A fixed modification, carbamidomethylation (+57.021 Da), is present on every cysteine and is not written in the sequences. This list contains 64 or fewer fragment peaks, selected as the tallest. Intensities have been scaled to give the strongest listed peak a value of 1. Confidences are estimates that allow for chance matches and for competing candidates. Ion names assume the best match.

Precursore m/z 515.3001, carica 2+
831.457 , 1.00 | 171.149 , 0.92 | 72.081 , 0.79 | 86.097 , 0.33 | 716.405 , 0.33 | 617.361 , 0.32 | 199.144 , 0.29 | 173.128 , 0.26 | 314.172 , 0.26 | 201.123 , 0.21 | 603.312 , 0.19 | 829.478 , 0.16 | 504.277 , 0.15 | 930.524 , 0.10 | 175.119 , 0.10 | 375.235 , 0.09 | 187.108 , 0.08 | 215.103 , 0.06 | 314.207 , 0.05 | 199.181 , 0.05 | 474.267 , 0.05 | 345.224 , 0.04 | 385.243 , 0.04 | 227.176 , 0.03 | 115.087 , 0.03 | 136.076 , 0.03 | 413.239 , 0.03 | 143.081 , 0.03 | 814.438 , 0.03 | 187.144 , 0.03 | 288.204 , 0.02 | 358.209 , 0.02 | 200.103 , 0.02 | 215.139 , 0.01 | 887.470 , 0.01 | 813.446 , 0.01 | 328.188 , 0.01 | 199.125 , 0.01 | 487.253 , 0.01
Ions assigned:
86.097: imm(L/I)
173.128: a2
201.123: b2
603.312: y5
829.478: y7
175.119: y1
314.207: b3
474.267: y4
345.224: y3
288.204: y2
Best hit: SLILEEGLR
Reliability: 0.99
Chemical formula: C45H80N12O15
Calculated monoisotopic mass: 1028.5866 Da
Matched intensity: 23%
Bond coverage: 7 of 8
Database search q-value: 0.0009
Neutral mass: 1028.586 Da
Residues whose order the peaks leave open: S1-L2

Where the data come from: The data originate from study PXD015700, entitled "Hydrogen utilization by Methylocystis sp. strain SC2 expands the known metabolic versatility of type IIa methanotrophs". Species sampled: Methylocystis hydrogenophila. Sample conditions: strain: SC2; material: cells. The protein sample was treated with trypsin for digestion. The peptides were measured on Q Exactive.